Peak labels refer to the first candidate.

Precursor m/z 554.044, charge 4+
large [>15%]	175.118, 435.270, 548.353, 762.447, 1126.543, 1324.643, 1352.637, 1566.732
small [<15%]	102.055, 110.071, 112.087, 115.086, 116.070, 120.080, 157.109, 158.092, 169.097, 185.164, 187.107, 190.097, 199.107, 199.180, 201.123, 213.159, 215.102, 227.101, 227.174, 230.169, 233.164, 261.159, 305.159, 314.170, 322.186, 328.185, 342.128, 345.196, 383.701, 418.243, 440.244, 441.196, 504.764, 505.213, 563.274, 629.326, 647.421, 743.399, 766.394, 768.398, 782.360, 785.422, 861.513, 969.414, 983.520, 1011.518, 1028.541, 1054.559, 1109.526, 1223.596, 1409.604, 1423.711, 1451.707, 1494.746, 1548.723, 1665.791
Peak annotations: y1+ +R 175.12, y2+ +F 322.19, y3+ +I 435.27, y4+ +I 548.35, y5+ +V 647.42, y6+ +D 762.45, y7+ +V 861.51, b1+ +(tmt)-D 345.20, b3+ +FH 629.33, b4+ +R 785.42, b6+ +PE 1011.52, b7+ +D 1126.54, b8+ +P 1223.60, b9+ +E 1352.64, b10+ +V 1451.71, b11+ +D 1566.73, b12+ +V 1665.79, y1-H2O+ 157.11, y1-NH3+ 158.09, y2-NH3+ 305.16, y3-NH3+ 418.24, b4-NH3+ 768.40, b7-NH3+ 1109.53, b11-H2O+ 1548.72, a6+ 983.52, a9+ 1324.64, a10+ 1423.71, int. VI-CO 185.16, int. VD-CO 187.11, int. PE-CO 199.11, int. II-CO 199.18, int. VI 213.16, int. VD 215.10, int. PE 227.10, int. II 227.17, int. IF-CO 233.16, int. IF 261.16, int. VDV 314.17, int. DVI 328.19, int. PED 342.13, int. DPEV 441.20, imm(E) 102.06, imm(H) 110.07, imm(R-NH3) 112.09, imm(F) 120.08, whole tag 230.17
Proposed sequence: (tmt)-DFHRPEDPEVDVIIFR
Reliability: confident
Modifications: a TMT 6/10/11-plex tag on the N-terminus
Elemental formula: C98[13C]4H154N25[15N]O29
Cleavages seen: 13 of 15
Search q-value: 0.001
Source protein: GDP/GTP exchange factor Sec2 N-terminal domain-containing protein (NEMVEDRAFT_v1g233044, A7SDC4)
Location: 157-172
Taxon: Nematostella vectensis
Order taken from the database: F2-H3, P5-E6

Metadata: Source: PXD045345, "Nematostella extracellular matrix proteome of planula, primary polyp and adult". organism=Nematostella vectensis. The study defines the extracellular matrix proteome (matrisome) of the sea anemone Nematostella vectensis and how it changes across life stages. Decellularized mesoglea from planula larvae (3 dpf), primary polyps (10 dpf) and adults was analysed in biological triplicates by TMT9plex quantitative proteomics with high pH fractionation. The protease here was trypsin. Spectrometer: Q Exactive.